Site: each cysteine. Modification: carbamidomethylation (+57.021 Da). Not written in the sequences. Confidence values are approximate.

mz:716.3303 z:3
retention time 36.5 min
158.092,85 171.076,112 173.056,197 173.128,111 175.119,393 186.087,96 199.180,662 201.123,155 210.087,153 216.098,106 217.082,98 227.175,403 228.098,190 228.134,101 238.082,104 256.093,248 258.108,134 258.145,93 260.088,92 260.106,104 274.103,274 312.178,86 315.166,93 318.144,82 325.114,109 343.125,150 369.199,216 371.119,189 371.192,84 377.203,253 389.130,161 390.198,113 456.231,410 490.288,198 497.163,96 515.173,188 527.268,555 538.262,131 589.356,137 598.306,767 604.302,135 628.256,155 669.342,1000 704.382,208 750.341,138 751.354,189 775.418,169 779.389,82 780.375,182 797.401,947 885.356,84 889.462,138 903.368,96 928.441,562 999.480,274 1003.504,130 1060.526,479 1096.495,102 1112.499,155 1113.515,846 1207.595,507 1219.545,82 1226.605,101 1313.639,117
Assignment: N(+0.98)GTDGSLSTSINAMQAAASGHR (0.99)
Modified residues: deamidation on N1
Chemical formula: C84H139N29O35S
Backbone bonds with an ion: 16 of 21
Neutral mass: 2145.969 Da
Fragment assignments:
mz,ion
158.092,y1-NH3
173.056,b2
173.128,internal-SL-CO
175.119,y1
186.087,internal-NA
201.123,internal-SL
216.098,internal-ASG
217.082,internal-TD
228.134,internal-IN
256.093,b3-H2O
258.145,internal-GSL
260.088,internal-DGS
260.106,internal-MQ
274.103,b3
312.178,y2
315.166,internal-SIN
369.199,y3
371.119,b4-H2O
389.130,b4
390.198,y8-H2O(2+)
456.231,y4
515.173,b6-H2O
527.268,y5
598.306,y6
628.256,b7-H2O
669.342,y7
779.389,y8-H2O
780.375,y8-NH3
797.401,y8
903.368,b10-H2O
928.441,y9
999.480,y10
1096.495,y11-NH3
1113.515,y11
1219.545,b13
1226.605,y12
1313.639,y13

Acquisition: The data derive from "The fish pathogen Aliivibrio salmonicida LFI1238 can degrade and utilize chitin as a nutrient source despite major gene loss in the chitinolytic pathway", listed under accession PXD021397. This one is from Aliivibrio salmonicida LFI1238. Recorded for this sample: strain: LFI1238; medium: minimal medium with 1% beta-chitin as sole carbon source; time: mid-exponential phase. Protease used: trypsin. The peptide ions were fragmented by HCD; the mass spectrometer was Q Exactive.